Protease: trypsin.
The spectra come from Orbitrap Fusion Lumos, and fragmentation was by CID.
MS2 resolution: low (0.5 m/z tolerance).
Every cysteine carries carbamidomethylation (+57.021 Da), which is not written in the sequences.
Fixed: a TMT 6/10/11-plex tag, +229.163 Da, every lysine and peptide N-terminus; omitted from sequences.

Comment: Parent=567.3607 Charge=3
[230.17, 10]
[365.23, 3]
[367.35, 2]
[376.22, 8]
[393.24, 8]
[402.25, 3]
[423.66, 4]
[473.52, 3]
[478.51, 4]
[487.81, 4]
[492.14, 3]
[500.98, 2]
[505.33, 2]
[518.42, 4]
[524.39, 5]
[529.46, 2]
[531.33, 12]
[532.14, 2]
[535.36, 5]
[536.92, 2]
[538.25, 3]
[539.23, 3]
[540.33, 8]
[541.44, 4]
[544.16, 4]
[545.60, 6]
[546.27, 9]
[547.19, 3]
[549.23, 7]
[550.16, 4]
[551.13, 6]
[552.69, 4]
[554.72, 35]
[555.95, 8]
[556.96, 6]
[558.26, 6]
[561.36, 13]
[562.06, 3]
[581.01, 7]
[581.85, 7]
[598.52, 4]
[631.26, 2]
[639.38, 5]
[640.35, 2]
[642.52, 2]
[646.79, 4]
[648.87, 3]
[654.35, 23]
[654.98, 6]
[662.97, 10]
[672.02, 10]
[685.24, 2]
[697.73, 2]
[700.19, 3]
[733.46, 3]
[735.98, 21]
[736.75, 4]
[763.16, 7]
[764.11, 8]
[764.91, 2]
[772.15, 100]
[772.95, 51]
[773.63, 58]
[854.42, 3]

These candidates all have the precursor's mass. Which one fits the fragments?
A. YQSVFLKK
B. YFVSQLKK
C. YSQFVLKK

Final answer: B, YFVSQLKK. b and y ions matched to peaks: 9 for A, 13 for B and 10 for C.

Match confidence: high
Fragment assignments: a1 at 365.23, y1 at 376.22, b1 at 393.24, y5++ at 531.33, b2 at 540.33, b2 iso1 at 541.44, precursor-H2O+++ at 561.36, b3 at 639.38, b3 iso1 at 640.35, b7++ at 662.97, y2 at 733.46, b5 at 854.42